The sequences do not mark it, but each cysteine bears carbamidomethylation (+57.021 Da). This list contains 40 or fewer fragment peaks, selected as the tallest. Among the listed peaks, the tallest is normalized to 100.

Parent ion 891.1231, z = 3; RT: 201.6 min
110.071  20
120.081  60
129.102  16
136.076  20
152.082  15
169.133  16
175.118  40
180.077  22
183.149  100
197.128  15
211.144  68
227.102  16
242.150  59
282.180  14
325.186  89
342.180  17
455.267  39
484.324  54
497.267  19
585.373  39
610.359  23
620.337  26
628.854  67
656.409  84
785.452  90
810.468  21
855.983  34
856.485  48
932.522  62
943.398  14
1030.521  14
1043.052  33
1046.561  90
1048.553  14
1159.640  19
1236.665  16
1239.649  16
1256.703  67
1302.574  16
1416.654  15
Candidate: [+42.0106]-TLCSLPSCPPFIPLNFEATPIVR
Est. probability: 99%
Not ruled out: -
Modifications: acetylation on the N-terminus
Molecular formula: C122H191N29O34S2
Explained intensity: 74%
Backbone bonds with an ion: 11 of 22
Protein: Elongation factor-like GTPase 1 (EFL1, Q7Z2Z2)
Species: Homo sapiens
Measured neutral mass: 2670.347 Da
Residues the ladder does not order: T1-C8, P9-F11, P20-V22
Peaks accounted for:
Imm-F: 120.081
y1: 175.118
internal-LP-CO: 183.149
internal-LP: 211.144
internal-PLN: 325.186
internal-PPF: 342.180
internal-PPFI: 455.267
y4: 484.324
y5: 585.373
y11-NH3(2+): 620.337
y11(2+): 628.854
y6: 656.409
y7: 785.452
y15(2+): 855.983
y15(2+)+i: 856.485
y8: 932.522
b8-H2O: 943.398
y9: 1046.561
y10: 1159.640
y11: 1256.703
b11: 1302.574

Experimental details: Species of origin: Homo sapiens. The data were collected using HCD fragmentation.